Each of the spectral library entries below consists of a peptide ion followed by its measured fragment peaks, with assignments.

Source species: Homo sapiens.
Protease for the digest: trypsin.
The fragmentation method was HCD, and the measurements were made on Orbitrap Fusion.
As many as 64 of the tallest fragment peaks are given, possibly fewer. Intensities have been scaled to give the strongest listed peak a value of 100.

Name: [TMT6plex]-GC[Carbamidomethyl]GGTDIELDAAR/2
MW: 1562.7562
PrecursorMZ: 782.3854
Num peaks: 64
133.04 6 imm C(cam)
158.09 17 y1-NH3
169.10 7
175.12 61 y1
175.16 5
176.16 5
188.16 6
226.27 14
229.13 14 y2-NH3
230.17 67 intact tag
246.15 7 y2
259.19 6 a1
287.19 16 b1
300.16 9 y3-NH3
317.19 100 y3
329.24 5
358.16 6 DIE internal
376.27 9
380.16 5
419.22 8 a2
432.22 7 y4
445.71 5
447.22 11 b2
458.28 14
504.24 6 b3
545.30 21 y5
558.34 5
561.26 6 b4
572.40 9
627.87 5
634.31 5
641.88 5
662.31 6 b5
673.43 6
674.34 5 y6
717.91 5
749.90 5
760.87 6
773.37 6 prec-H2O^2
777.34 82 b6
787.43 44 y7
876.36 6
890.42 22 b7
902.45 5 y8
975.43 5
991.47 7 a8
1005.56 9
1019.46 33 b8
1060.52 5 y10
1117.55 8 y11
1132.52 6
1247.57 32 b10
1277.56 7 y12
1318.59 6
1334.59 11
1335.57 6
1388.60 6
1389.62 11
1390.65 8
1391.60 5
1404.74 6
1405.71 20
1406.64 44
1407.64 44
Confidence: near certain, 99%

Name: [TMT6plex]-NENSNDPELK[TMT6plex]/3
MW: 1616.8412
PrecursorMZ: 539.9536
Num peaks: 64
173.15 3
184.07 3 NS-H2O internal
185.09 6
186.15 4
188.16 3
196.06 6
199.11 27 PE-CO internal
202.08 8 NS internal
226.27 18
227.10 36 PE internal
230.08 5 ND internal
230.17 56 intact tag
248.18 6
297.64 7
300.08 7
306.15 4
316.22 7 a1
317.11 3
328.66 8
344.21 31 b1
345.21 4
349.23 4 y4-H2O^2
354.66 6
358.23 20 y4^2
363.17 5
376.27 98 y1
397.10 5
398.22 3
445.26 14 a2
452.20 6
472.27 3
473.25 42 b2
488.36 6
489.36 100 y2
490.28 6
507.33 5
508.13 3
559.30 9 a3
570.27 4 b3-NH3
587.30 41 b3
600.39 24 y3-H2O
618.40 56 y3
646.34 11 a4
656.32 10 b4-H2O
674.33 18 b4
691.35 4
715.45 58 y4
730.90 5
731.40 9
760.38 5 a5
770.35 3
771.34 6 b5-NH3
772.36 4
788.37 17 b5
805.39 4
831.44 3
885.37 4
886.37 26 b6-NH3
903.40 51 b6
921.52 4
922.50 3
923.51 4
1101.47 3
1129.51 3
Confidence: near certain, 99%

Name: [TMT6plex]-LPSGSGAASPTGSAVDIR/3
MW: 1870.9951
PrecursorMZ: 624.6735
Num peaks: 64
157.10 5 PS-CO internal
158.09 3 y1-NH3
159.08 6 AS internal
167.08 4 PS-H2O internal
171.11 13 AV internal
175.12 20 y1
181.10 3 PT-H2O internal
185.09 6 PS internal
199.11 6 PT internal
210.12 3
226.27 13
230.17 14 intact tag
269.68 3
271.18 5 y2-NH3
283.68 5
286.14 3 SPT internal
288.20 100 y2
315.26 12 a1
318.19 5
327.19 31
336.20 5
343.25 38 b1
355.70 30
364.71 5
386.20 3 y3-NH3
391.23 3
400.23 7
400.72 3
403.23 5 y3
429.21 2
457.20 3 PSGSGA internal
458.25 5 y9^2
502.30 3 y4
527.34 8 b3
573.33 5 y5
584.36 8 b4
628.30 4
643.40 2 a5
653.38 5 b5-H2O
660.36 7 y6
671.39 5 b5
700.41 5
710.40 4 b6-H2O
717.39 30 y7
727.41 5
728.41 67 b6
771.45 12 a7
798.45 3
799.45 44 b7
801.44 3
818.44 30 y8
828.42 5
842.49 4 a8
870.49 21 b8
897.49 8
898.47 4
915.49 52 y9
929.53 3
939.51 4 b9-H2O
957.52 9 b9
958.54 3
1002.52 12 y10
1073.54 3
1074.56 3
Confidence: near certain, 99%